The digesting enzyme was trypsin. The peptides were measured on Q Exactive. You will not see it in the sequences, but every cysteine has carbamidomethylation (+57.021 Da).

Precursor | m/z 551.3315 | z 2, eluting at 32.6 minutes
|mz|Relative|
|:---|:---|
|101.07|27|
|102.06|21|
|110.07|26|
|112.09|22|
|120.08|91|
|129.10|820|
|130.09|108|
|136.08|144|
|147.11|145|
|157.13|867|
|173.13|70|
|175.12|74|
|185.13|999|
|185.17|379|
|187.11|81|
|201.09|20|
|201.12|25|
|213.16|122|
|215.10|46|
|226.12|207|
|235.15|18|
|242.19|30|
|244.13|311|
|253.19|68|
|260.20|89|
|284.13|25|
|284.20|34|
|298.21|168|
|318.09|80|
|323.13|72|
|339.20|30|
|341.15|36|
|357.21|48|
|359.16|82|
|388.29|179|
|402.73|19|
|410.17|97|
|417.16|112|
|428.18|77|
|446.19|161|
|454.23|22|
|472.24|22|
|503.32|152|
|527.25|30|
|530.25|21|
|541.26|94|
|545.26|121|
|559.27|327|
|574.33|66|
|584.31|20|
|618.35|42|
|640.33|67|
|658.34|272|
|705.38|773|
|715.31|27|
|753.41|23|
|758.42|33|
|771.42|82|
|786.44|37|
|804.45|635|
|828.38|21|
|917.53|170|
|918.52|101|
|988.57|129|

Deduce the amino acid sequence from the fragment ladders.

The precursor at m/z 551.3315, charge 2+, has a neutral mass of 1100.648 Da.

y series, C-terminal end first, starting from the mass of water plus a proton (19.018):
y1 147.11: +128.09 = K
y2 260.20: +113.09 = L/I
y3 388.29: +128.09 = K
y4 503.32: +115.03 = D
y5 618.35: +115.03 = D
y6 705.38: +87.03 = S
y7 804.45: +99.07 = V
y8 917.53: +113.08 = L/I
y9 988.57: +71.04 = A
Mass difference, last y ion to MH+: 113.09 = L/I

Reading from the N-terminal end, the b series starts at a proton (1.007):
b2 185.13: +184.12 = maybe A + L/I; order not shown
b3 298.21: +113.08 = L/I

The peptide comes out as LAIVSDDKIK, calculated mass 1100.644 Da. The ladders do not distinguish L from I.

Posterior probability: 0.99
Annotation: y1 147.11, y2 260.20, y3 388.29, y4 503.32, y5 618.35, y6 705.38, y7 804.45, y7++ 402.73, y8 917.53, y9 988.57, b2 185.13, b3 298.21, y1-H2O 129.10, y1-NH3 130.09, y2-H2O 242.19, y7-H2O 786.44, a2 157.13, internal-IV-CO 185.17, internal-VS 187.11, internal-IV 213.16, internal-DK 244.13, internal-AIV 284.20, internal-SDD 318.09, internal-DKI 357.21, internal-DDK 359.16, internal-VSDD 417.16, internal-SDDK 446.19, internal-DDKI 472.24